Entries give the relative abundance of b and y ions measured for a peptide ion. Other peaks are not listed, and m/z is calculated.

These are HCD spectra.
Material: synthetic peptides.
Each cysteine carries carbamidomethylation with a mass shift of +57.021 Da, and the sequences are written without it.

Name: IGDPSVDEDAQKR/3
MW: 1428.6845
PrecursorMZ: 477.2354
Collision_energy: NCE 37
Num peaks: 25
171.113 173 b2
175.119 294 y1
216.140 3 y3 2+
251.658 46 y4 2+
286.140 137 b3
303.214 91 y2
309.172 35 y5 2+
373.693 52 y6 2+
431.207 145 y7 2+
431.272 98 y3
470.225 13 b5
480.741 131 y8 2+
502.310 504 y4
524.257 222 y9 2+
569.293 6 b6
572.783 593 y10 2+
617.337 314 y5
630.297 11 y11 2+
658.807 10 y12 2+
684.320 4 b7
746.379 421 y6
861.406 999 y7
960.474 366 y8
1047.506 509 y9
1144.559 57 y10

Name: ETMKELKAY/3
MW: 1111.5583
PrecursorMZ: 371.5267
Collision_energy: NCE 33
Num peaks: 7
182.081 999 y1
253.118 146 y2
376.221 139 y6 2+
381.213 568 y3
494.297 179 y4
623.340 168 y5
751.435 109 y6

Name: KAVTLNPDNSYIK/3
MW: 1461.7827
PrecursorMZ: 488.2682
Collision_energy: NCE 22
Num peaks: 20
147.113 34 y1
200.139 25 b2
257.173 4 b5 2+
260.197 22 y2
299.208 62 b3
314.195 63 b6 2+
400.255 263 b4
418.711 999 y7 2+
423.260 7 y3
475.733 96 y8 2+
477.256 59 b9 2+
510.292 33 y4
513.340 429 b5
520.772 7 b10 2+
624.335 163 y5
627.382 308 b6
739.362 124 y6
836.415 668 y7
839.462 5 b8
950.458 25 y8

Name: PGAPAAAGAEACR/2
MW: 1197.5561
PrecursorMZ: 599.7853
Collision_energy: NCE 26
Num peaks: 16
155.081 188 b2
175.119 91 y1
226.119 567 b3
323.171 75 b4
394.208 101 b5
465.246 138 b6
487.230 999 y10 2+
522.748 136 y11 2+
535.229 72 y4
536.283 139 b7
663.288 380 y6
734.325 266 y7
805.362 244 y8
876.399 109 y9
973.452 530 y10
1101.511 66 y12

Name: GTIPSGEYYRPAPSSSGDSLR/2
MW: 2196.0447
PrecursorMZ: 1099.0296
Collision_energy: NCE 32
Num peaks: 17
175.119 342 y1
288.203 55 y2
375.235 999 y3
615.315 29 y12 2+
721.348 45 y7
778.379 165 y14 2+
871.411 38 y16 2+
905.432 109 y9
955.432 272 b19 2+
963.453 145 y18 2+
1011.974 39 b20 2+
1019.995 69 y19 2+
1073.522 524 y11
1124.537 142 b10
1292.627 45 b12
1822.824 329 b18
1909.856 132 b19

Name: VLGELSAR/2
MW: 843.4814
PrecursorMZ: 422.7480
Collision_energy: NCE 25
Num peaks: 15
175.119 14 y1
213.160 242 b2
223.640 1 y4 2+
246.156 9 y2
270.181 25 b3
288.161 2 y5 2+
316.672 2 y6 2+
333.188 53 y3
373.214 54 y7 2+
399.224 14 b4
446.272 113 y4
512.308 2 b5
575.315 44 y5
632.336 999 y6
745.420 140 y7